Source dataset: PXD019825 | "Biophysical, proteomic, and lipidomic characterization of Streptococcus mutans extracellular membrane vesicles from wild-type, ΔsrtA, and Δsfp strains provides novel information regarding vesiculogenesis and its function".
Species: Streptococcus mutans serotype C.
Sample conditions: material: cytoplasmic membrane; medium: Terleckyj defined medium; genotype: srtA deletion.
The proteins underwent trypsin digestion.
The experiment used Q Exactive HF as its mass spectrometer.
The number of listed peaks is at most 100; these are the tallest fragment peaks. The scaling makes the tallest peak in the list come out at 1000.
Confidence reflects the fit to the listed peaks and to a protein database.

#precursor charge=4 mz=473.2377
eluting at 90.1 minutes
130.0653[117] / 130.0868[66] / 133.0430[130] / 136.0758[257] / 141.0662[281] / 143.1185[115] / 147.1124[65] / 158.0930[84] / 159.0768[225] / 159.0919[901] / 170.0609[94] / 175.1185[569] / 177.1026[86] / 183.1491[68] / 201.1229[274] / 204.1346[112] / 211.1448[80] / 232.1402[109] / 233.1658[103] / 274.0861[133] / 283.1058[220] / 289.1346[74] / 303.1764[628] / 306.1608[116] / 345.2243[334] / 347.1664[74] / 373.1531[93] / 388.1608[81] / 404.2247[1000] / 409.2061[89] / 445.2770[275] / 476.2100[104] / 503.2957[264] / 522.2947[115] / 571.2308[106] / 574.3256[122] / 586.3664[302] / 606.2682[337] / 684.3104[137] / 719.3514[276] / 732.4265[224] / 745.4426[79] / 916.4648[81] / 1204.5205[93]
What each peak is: 158.0930 is y1-NH3+; 159.0768 is a2+; 159.0919 is imm. W; 175.1185 is y1+; 201.1229 is VT internal; 303.1764 is y3+; 373.1531 is b3+; 404.2247 is y4+; 503.2957 is y5+; 574.3256 is y6+
Proposed sequence: GEWFLFDHNGIAVTGAR, 0.90
Modifications: none
Formula: C87H124N24O24
Theoretical neutral mass: 1888.9220 Da
Explained intensity: 46%
Backbone bonds with an ion: 6 of 16
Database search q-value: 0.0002
Probably mixed in: SHYFALLLQGLR (3+), giving 345.2243 is y3+; 388.1608 is b3+; 586.3664 is y5+; 606.2682 is b5+; 719.3514 is b6+